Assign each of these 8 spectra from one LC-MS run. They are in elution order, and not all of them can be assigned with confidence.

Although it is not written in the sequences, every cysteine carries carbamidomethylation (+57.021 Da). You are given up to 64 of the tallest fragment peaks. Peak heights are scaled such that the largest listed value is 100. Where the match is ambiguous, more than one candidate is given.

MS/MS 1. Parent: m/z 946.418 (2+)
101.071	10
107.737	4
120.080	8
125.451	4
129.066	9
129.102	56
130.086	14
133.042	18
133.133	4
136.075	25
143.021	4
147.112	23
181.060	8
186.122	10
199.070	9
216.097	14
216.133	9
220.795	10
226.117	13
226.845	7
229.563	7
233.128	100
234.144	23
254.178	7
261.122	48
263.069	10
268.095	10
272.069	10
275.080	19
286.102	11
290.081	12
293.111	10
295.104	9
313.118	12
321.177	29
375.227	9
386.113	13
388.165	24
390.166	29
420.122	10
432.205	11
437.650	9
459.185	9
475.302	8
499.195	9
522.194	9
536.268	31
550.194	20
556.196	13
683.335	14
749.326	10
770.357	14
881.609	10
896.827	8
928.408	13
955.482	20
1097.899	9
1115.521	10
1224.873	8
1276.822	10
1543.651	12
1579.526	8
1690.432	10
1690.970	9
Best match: PYECNLCGKSFSQSSK (99%)
Calculated monoisotopic mass: 1890.8240 Da
Observed mass: 1890.821 Da
Annotation: 233.128 (a2) | 129.102 (y1-H2O) | 261.122 (b2) | 536.268 (y5) | 321.177 (y3) | 390.166 (b3) | 136.075 (immonium Y) | 388.165 (internal CNL) | 147.112 (y1) | 234.144 (y2) | 550.194 (b4) | 955.482 (y9) | 275.080 (internal CN) | 133.042 (immonium C(cam)) | 770.357 (y7) | 130.086 (y1-NH3) | 216.097 (internal SQ) | 683.335 (y6) | 290.081 (internal EC) | 432.205 (y4-NH3) | 186.122 (internal GK) | 293.111 (internal YE) | 272.069 (internal EC-H2O) | 1115.521 (y10) | 101.071 (immonium Q) | 216.133 (y2-H2O) | 120.080 (immonium F)

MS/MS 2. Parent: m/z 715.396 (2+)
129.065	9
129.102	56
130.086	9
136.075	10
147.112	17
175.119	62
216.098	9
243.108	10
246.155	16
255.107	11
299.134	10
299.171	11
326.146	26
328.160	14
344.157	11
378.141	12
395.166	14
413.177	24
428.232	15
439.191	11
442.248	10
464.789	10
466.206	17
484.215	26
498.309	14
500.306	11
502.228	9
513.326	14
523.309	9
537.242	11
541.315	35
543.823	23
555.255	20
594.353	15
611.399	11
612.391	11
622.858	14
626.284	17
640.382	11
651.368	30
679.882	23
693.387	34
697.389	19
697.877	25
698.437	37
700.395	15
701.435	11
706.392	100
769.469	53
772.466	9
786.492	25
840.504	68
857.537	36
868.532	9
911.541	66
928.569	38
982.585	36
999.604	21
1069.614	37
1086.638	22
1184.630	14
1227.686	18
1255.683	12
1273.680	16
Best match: AGGGTSAAAASLIRAR (99%)
Calculated monoisotopic mass: 1428.7797 Da
Observed mass: 1428.777 Da
Annotation: 706.392 (precursor-H2O++) | 840.504 (y8-NH3) | 911.541 (y9-NH3) | 175.119 (y1) | 769.469 (y7-NH3) | 928.569 (y9) | 698.437 (y6-NH3) | 1069.614 (y11-NH3) | 857.537 (y8) | 982.585 (y10-NH3) | 651.368 (y14++) | 484.215 (b7-H2O) | 326.146 (b5-H2O) | 786.492 (y7) | 413.177 (b6-H2O) | 679.882 (y15++) | 543.823 (y11++) | 1086.638 (y11) | 999.604 (y10) | 555.255 (b8-H2O) | 1227.686 (y13-NH3) | 626.284 (b9-H2O) | 246.155 (y2) | 594.353 (y12++) | 622.858 (y13++) | 498.309 (y4-NH3) | 1184.630 (b14) | 1255.683 (b15) | 344.157 (b5) | 500.306 (y10++) | 611.399 (y5-NH3) | 464.789 (y9++) | 243.108 (b4) | 129.065 (b2) | 216.098 (internal GGT) | 502.228 (b7)

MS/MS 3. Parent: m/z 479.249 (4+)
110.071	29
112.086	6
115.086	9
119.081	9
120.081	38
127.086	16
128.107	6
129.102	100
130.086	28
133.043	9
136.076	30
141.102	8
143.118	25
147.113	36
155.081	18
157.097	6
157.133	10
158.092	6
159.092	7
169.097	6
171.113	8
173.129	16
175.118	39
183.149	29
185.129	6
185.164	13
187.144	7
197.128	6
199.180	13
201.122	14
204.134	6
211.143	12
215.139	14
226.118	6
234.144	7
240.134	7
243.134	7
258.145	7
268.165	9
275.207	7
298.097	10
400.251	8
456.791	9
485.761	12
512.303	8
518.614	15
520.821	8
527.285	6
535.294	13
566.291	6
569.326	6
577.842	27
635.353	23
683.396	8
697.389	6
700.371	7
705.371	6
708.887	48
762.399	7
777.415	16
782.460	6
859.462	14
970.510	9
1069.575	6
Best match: VTCHFDNQLVRNAALR (99%)
Calculated monoisotopic mass: 1912.9690 Da
Observed mass: 1912.967 Da
Annotation: 708.887 (y12++) | 175.118 (y1) | 120.081 (immonium F) | 110.071 (immonium H) | 577.842 (y10++) | 635.353 (y11++) | 173.129 (a2) | 777.415 (y13++) | 518.614 (y13+++) | 201.122 (b2) | 456.791 (y8++) | 133.043 (immonium C(cam)) | 400.251 (y7++) | 512.303 (y9-NH3++) | 683.396 (y6-NH3) | 520.821 (y9++) | 700.371 (y12-NH3++) | 234.144 (y6+++) | 158.092 (y1-NH3) | 782.460 (y7-NH3) | 527.285 (y5-NH3) | 112.086 (immonium R-NH3) | 569.326 (y10-NH3++)

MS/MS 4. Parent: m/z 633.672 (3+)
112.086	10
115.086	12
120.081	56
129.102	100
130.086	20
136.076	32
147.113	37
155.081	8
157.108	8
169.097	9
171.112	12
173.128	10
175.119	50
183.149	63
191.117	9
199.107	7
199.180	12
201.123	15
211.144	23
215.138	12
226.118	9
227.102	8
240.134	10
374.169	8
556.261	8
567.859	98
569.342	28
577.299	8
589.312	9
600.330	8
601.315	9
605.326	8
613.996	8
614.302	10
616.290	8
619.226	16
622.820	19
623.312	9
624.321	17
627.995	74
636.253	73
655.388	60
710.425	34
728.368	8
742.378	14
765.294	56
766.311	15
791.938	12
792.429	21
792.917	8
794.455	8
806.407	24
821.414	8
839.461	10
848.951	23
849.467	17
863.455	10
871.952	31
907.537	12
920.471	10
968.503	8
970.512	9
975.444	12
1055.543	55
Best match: RCFGDEPLLRPAAQIR (99%)
Calculated monoisotopic mass: 1897.9945 Da
Observed mass: 1897.994 Da
Annotation: 567.859 (y10++) | 627.995 (precursor-NH3+++) | 636.253 (b5) | 183.149 (internal PL-CO) | 655.388 (y6) | 765.294 (b6) | 120.081 (immonium F) | 175.119 (y1) | 871.952 (y15++) | 806.407 (b14++) | 211.144 (internal PL) | 622.820 (b10++) | 619.226 (b5-NH3) | 742.378 (b13++) | 791.938 (y14++) | 975.444 (b8) | 112.086 (immonium R-NH3) | 240.134 (internal PAA) | 614.302 (b10-NH3++) | 169.097 (internal PA) | 157.108 (y1-H2O) | 227.102 (internal EP) | 199.107 (internal EP-CO)

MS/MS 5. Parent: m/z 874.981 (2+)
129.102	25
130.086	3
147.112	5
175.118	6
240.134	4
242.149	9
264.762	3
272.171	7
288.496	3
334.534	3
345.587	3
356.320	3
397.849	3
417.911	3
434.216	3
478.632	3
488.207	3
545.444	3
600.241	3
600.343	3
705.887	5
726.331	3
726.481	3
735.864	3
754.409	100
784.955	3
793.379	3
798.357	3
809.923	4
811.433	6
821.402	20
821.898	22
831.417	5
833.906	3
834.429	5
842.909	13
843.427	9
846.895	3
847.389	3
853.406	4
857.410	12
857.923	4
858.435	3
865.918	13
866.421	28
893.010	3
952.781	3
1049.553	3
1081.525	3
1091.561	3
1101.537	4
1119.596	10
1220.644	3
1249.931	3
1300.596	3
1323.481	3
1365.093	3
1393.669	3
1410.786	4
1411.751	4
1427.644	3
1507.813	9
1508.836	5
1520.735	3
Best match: IQPPLVEEATAKAEPR (90%)
Calculated monoisotopic mass: 1747.9468 Da
Observed mass: 1747.947 Da
Annotation: 754.409 (y14++) | 242.149 (b2) | 1507.813 (y14) | 272.171 (y2) | 175.118 (y1) | 705.887 (y13++) | 1101.537 (y10) | 1410.786 (y13) | 809.923 (y15-NH3++) | 600.343 (y5)

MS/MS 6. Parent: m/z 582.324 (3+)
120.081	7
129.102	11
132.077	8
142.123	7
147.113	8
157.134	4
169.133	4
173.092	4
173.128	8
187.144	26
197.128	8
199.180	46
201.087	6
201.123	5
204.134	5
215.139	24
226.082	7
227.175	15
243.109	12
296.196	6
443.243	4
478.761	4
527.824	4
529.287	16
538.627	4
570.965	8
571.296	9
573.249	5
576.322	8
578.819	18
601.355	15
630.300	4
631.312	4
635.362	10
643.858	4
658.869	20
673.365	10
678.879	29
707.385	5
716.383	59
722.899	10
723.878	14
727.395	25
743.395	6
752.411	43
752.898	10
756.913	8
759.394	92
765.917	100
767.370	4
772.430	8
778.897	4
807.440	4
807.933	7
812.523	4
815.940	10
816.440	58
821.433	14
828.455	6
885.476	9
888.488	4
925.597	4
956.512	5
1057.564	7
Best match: LTVDDFEIGRPLGKGK (99%)
Calculated monoisotopic mass: 1743.9519 Da
Observed mass: 1743.950 Da
Annotation: 765.917 (y14++) | 716.383 (y13++) | 816.440 (y15++) | 187.144 (a2) | 215.139 (b2) | 658.869 (y12++) | 601.355 (y11++) | 129.102 (y1-H2O) | 147.113 (y1) | 756.913 (y14-H2O++) | 576.322 (precursor-H2O+++) | 197.128 (b2-H2O) | 173.128 (internal TV-CO) | 120.081 (immonium F) | 807.933 (y15-NH3++) | 296.196 (b3-H2O) | 204.134 (y2) | 201.123 (internal TV) | 807.440 (y15-H2O++) | 925.597 (y9) | 527.824 (y10++)

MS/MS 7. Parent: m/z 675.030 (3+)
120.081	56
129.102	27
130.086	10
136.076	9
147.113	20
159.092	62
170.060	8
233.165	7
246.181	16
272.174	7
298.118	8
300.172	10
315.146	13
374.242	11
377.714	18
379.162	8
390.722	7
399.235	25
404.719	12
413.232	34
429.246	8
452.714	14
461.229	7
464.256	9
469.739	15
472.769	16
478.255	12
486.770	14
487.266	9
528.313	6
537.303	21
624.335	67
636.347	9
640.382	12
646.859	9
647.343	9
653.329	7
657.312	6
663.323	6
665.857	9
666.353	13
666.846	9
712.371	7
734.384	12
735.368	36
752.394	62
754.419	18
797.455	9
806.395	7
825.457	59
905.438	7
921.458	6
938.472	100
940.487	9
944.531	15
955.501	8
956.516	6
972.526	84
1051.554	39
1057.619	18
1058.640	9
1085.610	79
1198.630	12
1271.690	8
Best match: IERIQNAFLWQSYQVK (99%)
Calculated monoisotopic mass: 2022.0687 Da
Observed mass: 2022.068 Da
Annotation: 938.472 (y7) | 972.526 (b8) | 1085.610 (b9) | 624.335 (y5) | 159.092 (immonium W) | 752.394 (y6) | 825.457 (b7) | 120.081 (immonium F) | 1051.554 (y8) | 735.368 (y6-NH3) | 413.232 (b7++) | 129.102 (y1-H2O) | 399.235 (b3) | 537.303 (y4) | 147.113 (y1) | 377.714 (b6++) | 1057.619 (a9) | 754.419 (b6) | 246.181 (y2) | 469.739 (y7++) | 944.531 (a8) | 486.770 (b8++) | 315.146 (internal WQ) | 640.382 (b5) | 1198.630 (y9) | 478.255 (b8-NH3++) | 404.719 (b7-NH3++) | 734.384 (y6-H2O) | 374.242 (y3) | 130.086 (y1-NH3) | 300.172 (internal LW) | 136.076 (immonium Y) | 636.347 (b10++) | 1271.690 (b10) | 379.162 (internal QSY) | 955.501 (y15++) | 461.229 (y7-NH3++) | 272.174 (internal LW-CO)

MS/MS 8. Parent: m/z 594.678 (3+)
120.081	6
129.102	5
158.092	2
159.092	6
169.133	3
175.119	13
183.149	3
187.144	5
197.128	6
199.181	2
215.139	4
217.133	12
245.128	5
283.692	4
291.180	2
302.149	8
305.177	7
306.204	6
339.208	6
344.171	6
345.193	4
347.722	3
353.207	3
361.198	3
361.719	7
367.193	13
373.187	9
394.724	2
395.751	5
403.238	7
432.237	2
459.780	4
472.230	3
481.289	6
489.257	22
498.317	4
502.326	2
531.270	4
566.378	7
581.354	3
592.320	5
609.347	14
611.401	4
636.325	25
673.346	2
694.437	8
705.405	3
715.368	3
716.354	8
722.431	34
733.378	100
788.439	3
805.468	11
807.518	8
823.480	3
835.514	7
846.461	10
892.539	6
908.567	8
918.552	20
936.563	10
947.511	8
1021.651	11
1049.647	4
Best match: LPRGGLQLTLPFGAWR (65%) / LPRGGQLLTLPFGAWR (30%)
The order of two neighbouring residues is in doubt.
Observed mass: 1781.012 Da
Annotation under the best match: 733.378 (y6) | 722.431 (b7) | 636.325 (y5) | 489.257 (y4) | 918.552 (b9-H2O) | 609.347 (internal PRGGLQ) | 367.193 (y6++) | 175.119 (y1) | 217.133 (internal PF-CO) | 1021.651 (a10) | 846.461 (y7) | 936.563 (b9) | 373.187 (internal PFGA) | 716.354 (y6-NH3) | 947.511 (y8) | 302.149 (internal PFG) | 807.518 (a8) | 694.437 (a7) | 908.567 (a9) | 361.719 (b7++) | 835.514 (b8) | 197.128 (internal LT-H2O) | 344.171 (y2-NH3) | 159.092 (immonium W) | 120.081 (immonium F) | 481.289 (b5) | 245.128 (internal PF) | 187.144 (internal LT-CO) | 459.780 (b9-H2O++) | 215.139 (internal LT) | 1049.647 (b10) | 472.230 (y4-NH3) | 183.149 (a2) | 353.207 (b7-NH3++) | 705.405 (b7-NH3) | 361.198 (y2) | 158.092 (y1-NH3) | 432.237 (y3)

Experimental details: Recorded for this sample: run type: standard. Fragmentation = HCD. Source: synthetic peptides.